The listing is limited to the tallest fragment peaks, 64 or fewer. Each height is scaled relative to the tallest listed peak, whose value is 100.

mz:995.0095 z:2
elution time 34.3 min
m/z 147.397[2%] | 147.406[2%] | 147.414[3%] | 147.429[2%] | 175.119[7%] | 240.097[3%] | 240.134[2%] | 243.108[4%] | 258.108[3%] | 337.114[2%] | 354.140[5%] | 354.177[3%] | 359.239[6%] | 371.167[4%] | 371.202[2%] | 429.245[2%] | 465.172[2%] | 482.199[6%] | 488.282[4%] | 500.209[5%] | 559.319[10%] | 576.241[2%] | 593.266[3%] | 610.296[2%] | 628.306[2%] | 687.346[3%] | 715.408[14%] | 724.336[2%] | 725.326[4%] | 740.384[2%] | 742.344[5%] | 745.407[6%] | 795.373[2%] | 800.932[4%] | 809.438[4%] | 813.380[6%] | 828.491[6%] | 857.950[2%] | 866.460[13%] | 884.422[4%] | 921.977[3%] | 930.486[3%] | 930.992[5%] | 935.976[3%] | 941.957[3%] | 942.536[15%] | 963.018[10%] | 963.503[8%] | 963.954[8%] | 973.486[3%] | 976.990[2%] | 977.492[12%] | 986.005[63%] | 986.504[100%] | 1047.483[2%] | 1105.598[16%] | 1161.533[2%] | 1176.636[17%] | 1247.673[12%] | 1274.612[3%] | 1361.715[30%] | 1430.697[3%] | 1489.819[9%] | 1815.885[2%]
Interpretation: EQNQKNAAYNLGVAEAIR (0.99)
Monoisotopic mass: 1988.0076 Da
Precursor neutral mass: 1988.004 Da
Order not fixed by the main ion series: G12-V13, A16-I17
Peak assignments:
175.119,y1
240.097,b2-H2O
243.108,internal-QN
258.108,b2
354.140,b3-H2O
359.239,y3
371.167,internal-QNQ
371.202,internal-NQK
482.199,b4-H2O
488.282,y4
500.209,b4
559.319,y5
610.296,b5-H2O
628.306,b5
715.408,y7
724.336,b6-H2O
725.326,b6-NH3
742.344,b6
745.407,y14++
795.373,b7-H2O
800.932,y15-NH3++
809.438,y15++
813.380,b7
828.491,y8
857.950,y16-NH3++
866.460,y16++
884.422,b8
921.977,y17-NH3++
930.486,y17++
930.992,y17++ isotope
942.536,y9
986.005,p-H2O++
986.504,p-NH3++
1047.483,b9
1105.598,y10
1161.533,b10
1176.636,y11
1247.673,y12
1274.612,b11
1361.715,y13
1430.697,b13
1489.819,y14

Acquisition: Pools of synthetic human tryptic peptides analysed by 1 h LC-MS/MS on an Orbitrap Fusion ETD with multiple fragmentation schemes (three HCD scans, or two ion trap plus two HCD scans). Precursors were fragmented using HCD. These are synthetic peptides, not a digest.